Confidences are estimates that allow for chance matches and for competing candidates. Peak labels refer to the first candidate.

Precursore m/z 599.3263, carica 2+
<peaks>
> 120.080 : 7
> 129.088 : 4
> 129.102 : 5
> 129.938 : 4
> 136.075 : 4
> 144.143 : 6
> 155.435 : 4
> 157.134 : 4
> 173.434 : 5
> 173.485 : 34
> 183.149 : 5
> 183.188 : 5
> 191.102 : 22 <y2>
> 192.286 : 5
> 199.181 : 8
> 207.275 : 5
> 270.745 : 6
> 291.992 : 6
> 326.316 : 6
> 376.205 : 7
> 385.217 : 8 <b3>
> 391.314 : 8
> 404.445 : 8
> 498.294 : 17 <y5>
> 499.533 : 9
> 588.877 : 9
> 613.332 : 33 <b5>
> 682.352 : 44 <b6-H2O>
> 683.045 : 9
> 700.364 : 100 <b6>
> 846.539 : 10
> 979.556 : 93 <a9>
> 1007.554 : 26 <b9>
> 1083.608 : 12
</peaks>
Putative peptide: RLDDISPPITA
Match probability: 0.60
Alternative assignments: RLDIDSPPITA [0.15]
Neutral mass: 1196.638 Da

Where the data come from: Material from Homo sapiens was analysed. The sample: run type: fraction series; strain: SK-N-MC expressing HLA-A*02:01; material: cells; health: Ewing sarcoma; treatment: untreated; extract: HLA class I peptides (bb7.2 immunoprecipitation); fraction: 9. There was no protease digestion in this experiment. Spectrometer: Orbitrap Fusion.